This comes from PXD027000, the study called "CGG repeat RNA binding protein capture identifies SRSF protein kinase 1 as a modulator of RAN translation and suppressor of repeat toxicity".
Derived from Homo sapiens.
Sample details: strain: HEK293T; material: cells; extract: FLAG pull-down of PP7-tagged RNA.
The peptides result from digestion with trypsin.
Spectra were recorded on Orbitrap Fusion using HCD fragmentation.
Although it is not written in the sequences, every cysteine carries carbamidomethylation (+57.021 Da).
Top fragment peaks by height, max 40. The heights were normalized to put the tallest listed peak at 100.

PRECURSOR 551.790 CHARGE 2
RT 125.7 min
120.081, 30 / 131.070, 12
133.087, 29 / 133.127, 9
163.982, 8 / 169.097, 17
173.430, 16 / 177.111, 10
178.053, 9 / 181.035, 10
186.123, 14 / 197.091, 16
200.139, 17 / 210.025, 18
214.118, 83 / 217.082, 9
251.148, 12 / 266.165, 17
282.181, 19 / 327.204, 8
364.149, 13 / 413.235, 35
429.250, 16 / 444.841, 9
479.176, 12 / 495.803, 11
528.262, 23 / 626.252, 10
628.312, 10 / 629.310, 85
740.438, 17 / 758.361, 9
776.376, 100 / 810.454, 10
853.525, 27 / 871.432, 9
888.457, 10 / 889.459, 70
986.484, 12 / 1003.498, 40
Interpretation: VNLFTDFDK[+4.0251]
Confidence: 0.99
Mods: a SILAC label on K9; Elemental formula: C51H71[2H]4N11O16; Monoisotopic mass: 1101.5644 Da; Bond coverage: 7 of 8; From protein: Eukaryotic translation initiation factor 3 subunit B (EIF3B, P55884); Taxon: Homo sapiens; Observed mass: 1101.565 Da; Residues the ladder does not order: D8-K9
Ion assignments: immonium F = 120.08, y_1-H2O = 133.13, a_2 = 186.12, b_2-NH3 = 197.09, b_2 = 214.12, internal-TD = 217.08, y_2 = 266.17, b_3 = 327.20, internal-FTD = 364.15, y_3 = 413.24, internal-TDFD = 479.18, y_4 = 528.26, y_5 = 629.31, y_6-H2O = 758.36, y_6 = 776.38, y_7 = 889.46, y_8-NH3 = 986.48, y_8 = 1003.50